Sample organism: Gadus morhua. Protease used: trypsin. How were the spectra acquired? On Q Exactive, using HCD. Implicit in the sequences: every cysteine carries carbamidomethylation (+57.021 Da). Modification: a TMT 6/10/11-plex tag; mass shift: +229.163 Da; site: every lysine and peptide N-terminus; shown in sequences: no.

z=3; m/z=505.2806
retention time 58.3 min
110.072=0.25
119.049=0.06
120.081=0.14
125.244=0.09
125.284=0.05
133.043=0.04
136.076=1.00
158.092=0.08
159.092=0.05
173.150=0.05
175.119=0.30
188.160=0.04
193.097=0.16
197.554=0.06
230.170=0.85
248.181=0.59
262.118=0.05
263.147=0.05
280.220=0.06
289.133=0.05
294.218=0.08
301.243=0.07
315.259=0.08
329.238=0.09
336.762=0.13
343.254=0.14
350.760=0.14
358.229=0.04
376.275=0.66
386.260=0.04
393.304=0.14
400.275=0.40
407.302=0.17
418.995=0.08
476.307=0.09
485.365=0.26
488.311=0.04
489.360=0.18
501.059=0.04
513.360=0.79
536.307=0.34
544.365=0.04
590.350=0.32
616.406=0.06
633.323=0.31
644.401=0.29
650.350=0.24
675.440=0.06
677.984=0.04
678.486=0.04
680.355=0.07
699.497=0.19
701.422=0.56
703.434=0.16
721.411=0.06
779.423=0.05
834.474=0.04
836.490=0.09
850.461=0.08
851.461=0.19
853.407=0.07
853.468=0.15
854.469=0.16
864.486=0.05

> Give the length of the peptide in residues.
Its length is 9 residues.

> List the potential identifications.
IGLMGYNCK
Confidence: 0.99

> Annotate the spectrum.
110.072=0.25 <?>
119.049=0.06 <?>
120.081=0.14 <?>
125.244=0.09 <?>
125.284=0.05 <?>
133.043=0.04 <immonium C(cam)>
136.076=1.00 <immonium Y>
158.092=0.08 <?>
159.092=0.05 <?>
173.150=0.05 <?>
175.119=0.30 <?>
188.160=0.04 <?>
193.097=0.16 <?>
197.554=0.06 <?>
230.170=0.85 <intact tag>
248.181=0.59 <?>
262.118=0.05 <?>
263.147=0.05 <?>
280.220=0.06 <?>
289.133=0.05 <?>
294.218=0.08 <?>
301.243=0.07 <?>
315.259=0.08 <a1>
329.238=0.09 <?>
336.762=0.13 <?>
343.254=0.14 <b1>
350.760=0.14 <?>
358.229=0.04 <?>
376.275=0.66 <y1>
386.260=0.04 <?>
393.304=0.14 <?>
400.275=0.40 <b2>
407.302=0.17 <?>
418.995=0.08 <?>
476.307=0.09 <?>
485.365=0.26 <a3>
488.311=0.04 <?>
489.360=0.18 <?>
501.059=0.04 <?>
513.360=0.79 <b3>
536.307=0.34 <y2>
544.365=0.04 <?>
590.350=0.32 <?>
616.406=0.06 <a4>
633.323=0.31 <y3-NH3>
644.401=0.29 <b4>
650.350=0.24 <y3>
675.440=0.06 <?>
677.984=0.04 <?>
678.486=0.04 <?>
680.355=0.07 <?>
699.497=0.19 <?>
701.422=0.56 <b5>
703.434=0.16 <?>
721.411=0.06 <?>
779.423=0.05 <?>
834.474=0.04 <?>
836.490=0.09 <a6>
850.461=0.08 <?>
851.461=0.19 <?>
853.407=0.07 <y5-NH3>
853.468=0.15 <?>
854.469=0.16 <?>
864.486=0.05 <b6>

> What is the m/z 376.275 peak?
At m/z 376.275 the ion is y1, which denotes the last residue (K), charge 1+.

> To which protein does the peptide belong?
Alanine--glyoxylate aminotransferase (agxtb, A0A8C4ZBE0), residues 399 to 407.

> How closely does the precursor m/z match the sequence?
The error is +0.1 ppm relative to the theoretical m/z of 505.2806.

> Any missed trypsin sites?
None.